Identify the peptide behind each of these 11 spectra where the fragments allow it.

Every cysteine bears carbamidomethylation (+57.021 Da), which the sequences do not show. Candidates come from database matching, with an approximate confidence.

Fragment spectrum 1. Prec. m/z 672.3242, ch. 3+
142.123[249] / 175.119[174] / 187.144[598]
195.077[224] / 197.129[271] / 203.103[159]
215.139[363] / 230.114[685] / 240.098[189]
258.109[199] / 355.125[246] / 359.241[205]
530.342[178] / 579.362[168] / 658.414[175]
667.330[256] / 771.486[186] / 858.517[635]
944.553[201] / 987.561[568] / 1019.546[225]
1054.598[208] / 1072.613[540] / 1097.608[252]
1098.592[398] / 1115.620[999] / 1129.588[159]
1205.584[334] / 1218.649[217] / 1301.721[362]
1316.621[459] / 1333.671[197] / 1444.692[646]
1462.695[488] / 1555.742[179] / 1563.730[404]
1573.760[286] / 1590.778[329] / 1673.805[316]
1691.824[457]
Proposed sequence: none found

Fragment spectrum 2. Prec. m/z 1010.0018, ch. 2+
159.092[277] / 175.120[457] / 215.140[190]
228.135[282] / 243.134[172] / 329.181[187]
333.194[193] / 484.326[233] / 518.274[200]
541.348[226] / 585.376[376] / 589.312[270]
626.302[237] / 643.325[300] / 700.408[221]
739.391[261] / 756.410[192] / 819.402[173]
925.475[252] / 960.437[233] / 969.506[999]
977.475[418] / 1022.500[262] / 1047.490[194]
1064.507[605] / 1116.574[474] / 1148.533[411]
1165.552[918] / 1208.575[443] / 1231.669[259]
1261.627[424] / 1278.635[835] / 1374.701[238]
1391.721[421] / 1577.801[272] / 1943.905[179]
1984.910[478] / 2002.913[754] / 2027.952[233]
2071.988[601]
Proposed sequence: unassigned

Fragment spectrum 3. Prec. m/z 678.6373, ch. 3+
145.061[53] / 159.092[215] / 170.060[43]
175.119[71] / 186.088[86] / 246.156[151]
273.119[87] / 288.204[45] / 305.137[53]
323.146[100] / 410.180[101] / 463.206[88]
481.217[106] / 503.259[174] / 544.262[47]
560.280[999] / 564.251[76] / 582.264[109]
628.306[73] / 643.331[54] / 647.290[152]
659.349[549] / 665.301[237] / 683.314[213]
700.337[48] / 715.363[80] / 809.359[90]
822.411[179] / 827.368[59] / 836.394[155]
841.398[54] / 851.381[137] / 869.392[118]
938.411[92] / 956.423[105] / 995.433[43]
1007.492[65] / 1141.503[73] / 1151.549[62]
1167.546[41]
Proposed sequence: unassigned

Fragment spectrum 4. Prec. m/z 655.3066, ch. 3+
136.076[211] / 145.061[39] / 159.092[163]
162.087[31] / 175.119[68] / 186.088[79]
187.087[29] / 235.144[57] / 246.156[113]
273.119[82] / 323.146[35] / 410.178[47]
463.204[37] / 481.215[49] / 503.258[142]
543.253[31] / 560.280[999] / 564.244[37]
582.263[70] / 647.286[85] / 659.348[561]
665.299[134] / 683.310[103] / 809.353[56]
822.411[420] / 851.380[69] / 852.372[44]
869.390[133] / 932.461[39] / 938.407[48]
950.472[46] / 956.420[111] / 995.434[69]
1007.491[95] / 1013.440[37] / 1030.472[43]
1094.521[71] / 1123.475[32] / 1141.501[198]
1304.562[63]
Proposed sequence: unidentified

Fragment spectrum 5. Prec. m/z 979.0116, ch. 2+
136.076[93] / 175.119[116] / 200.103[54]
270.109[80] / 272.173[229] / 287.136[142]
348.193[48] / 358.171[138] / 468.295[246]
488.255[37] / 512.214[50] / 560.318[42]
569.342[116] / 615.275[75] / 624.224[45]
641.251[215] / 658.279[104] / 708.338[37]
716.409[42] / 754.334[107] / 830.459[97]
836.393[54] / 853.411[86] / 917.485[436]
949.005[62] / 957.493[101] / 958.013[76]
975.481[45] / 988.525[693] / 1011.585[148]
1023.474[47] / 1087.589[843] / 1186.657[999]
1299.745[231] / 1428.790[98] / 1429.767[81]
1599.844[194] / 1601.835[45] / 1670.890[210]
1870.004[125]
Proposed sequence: no peptide assigned

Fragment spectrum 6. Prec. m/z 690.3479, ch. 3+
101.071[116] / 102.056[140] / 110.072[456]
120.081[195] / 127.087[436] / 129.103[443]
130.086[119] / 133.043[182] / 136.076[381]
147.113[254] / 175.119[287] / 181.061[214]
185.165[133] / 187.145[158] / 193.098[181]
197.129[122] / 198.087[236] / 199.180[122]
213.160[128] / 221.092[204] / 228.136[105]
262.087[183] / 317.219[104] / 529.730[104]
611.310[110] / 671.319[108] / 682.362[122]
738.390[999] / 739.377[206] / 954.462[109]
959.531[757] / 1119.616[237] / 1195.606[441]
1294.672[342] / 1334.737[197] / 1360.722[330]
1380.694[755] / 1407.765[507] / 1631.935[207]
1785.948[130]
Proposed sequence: none found

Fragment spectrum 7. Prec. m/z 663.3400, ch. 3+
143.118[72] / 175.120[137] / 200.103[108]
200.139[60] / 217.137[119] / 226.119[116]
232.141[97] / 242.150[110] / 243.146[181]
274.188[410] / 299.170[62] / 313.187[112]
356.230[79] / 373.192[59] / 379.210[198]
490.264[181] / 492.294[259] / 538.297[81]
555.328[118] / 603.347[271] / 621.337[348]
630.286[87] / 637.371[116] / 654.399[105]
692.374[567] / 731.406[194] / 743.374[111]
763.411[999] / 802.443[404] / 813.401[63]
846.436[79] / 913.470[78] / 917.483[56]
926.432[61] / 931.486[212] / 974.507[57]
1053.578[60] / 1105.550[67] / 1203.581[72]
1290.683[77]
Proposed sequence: unknown

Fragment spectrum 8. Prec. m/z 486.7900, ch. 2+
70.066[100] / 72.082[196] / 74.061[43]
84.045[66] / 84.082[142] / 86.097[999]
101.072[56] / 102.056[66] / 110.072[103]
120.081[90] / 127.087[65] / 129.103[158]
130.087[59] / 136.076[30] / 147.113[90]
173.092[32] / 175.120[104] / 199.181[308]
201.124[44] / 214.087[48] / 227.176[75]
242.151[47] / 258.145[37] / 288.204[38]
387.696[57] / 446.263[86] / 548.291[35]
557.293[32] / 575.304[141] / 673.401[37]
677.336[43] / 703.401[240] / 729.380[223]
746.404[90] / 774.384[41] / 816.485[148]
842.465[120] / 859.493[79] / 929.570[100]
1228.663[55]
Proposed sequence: unidentified

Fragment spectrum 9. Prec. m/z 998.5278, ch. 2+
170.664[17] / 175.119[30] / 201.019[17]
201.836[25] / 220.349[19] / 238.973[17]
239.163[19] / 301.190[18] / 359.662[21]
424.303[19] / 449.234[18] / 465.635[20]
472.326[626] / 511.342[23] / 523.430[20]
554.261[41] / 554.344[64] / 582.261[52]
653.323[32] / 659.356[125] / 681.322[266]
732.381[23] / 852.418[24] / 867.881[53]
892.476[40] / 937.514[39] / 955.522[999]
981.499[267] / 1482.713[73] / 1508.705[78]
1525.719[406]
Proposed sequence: unidentified

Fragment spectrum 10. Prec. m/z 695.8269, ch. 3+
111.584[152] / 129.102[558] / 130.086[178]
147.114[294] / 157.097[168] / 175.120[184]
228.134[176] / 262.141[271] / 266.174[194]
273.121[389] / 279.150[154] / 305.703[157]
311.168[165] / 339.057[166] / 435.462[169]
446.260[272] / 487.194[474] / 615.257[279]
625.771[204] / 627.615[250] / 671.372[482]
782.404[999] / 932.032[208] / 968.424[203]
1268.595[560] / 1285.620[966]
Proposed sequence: no reliable match

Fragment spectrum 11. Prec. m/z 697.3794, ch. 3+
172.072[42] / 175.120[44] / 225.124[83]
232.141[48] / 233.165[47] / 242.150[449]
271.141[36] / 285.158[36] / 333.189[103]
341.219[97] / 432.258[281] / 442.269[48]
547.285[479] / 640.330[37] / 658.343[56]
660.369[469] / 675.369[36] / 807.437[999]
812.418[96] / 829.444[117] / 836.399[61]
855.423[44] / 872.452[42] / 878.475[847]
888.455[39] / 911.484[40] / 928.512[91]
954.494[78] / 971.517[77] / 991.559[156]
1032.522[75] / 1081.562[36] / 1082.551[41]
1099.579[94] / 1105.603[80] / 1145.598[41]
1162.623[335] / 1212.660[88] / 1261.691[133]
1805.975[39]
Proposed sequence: NGLVIVEM(+15.99)LPPVDTTKYGK (45%); else something unlisted (55%)
Assignments: 172.07 = b2, 285.16 = b3, 812.42 = y7, 855.42 = b8-NH3, 872.45 = b8, 911.48 = y8, 1105.60 = y10, 1162.62 = b11-NH3, 1261.69 = b12-NH3, 1805.98 = y16

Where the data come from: Sample from Enterobacter cloacae. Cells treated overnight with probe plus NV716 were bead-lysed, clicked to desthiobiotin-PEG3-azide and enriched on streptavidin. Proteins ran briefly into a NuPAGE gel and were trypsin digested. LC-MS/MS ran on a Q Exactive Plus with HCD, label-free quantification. Protease for the digest: trypsin. The mass spectrometer was Q Exactive Plus. Fragments with a clear isotope pattern were recalculated as singly charged ions.